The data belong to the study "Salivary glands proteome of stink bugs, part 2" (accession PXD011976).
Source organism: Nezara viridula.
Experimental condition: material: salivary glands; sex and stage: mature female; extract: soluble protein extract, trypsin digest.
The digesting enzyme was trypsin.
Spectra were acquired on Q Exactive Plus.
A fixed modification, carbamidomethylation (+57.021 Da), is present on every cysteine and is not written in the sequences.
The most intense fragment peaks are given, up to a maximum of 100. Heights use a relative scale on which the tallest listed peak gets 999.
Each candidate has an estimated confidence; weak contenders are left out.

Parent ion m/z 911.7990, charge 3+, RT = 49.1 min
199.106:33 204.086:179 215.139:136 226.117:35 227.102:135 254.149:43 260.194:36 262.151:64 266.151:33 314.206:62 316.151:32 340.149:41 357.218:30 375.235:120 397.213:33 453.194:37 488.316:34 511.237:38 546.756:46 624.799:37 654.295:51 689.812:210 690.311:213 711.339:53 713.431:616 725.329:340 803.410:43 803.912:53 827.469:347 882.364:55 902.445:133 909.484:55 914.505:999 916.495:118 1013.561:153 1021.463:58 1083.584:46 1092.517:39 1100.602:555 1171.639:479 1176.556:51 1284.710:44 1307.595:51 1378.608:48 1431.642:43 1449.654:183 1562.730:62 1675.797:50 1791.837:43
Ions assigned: 262.15 y2, 375.24 y3, 488.32 y4, 713.43 y6, 357.22 y6^2, 827.47 y7, 914.51 y8, 1013.56 y9, 1100.60 y10, 1171.64 y11, 1284.71 y12, 1176.56 b10, 1307.60 b11, 654.30 b11^2, 1378.61 b12, 689.81 b12^2, 1449.65 b13, 725.33 b13^2, 1562.73 b14, 1083.58 y10-NH3, 340.15 b3-H2O, 397.21 b7-H2O^2, 1431.64 b13-H2O, 215.14 a2, 226.12 int PQ, 314.21 int IIS, 690.31 b12^2 isotope
Candidate peptides:
  ELDPIDKSDYMAAIASVSNPQIISR (99%)
Modifications: none
Calculated monoisotopic mass: 2732.3691 Da
Mass error: +2.2 ppm
Explained intensity: 79%
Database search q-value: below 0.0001
Residues the ladder does not order: E1-Y10, P20-Q21, S24-R25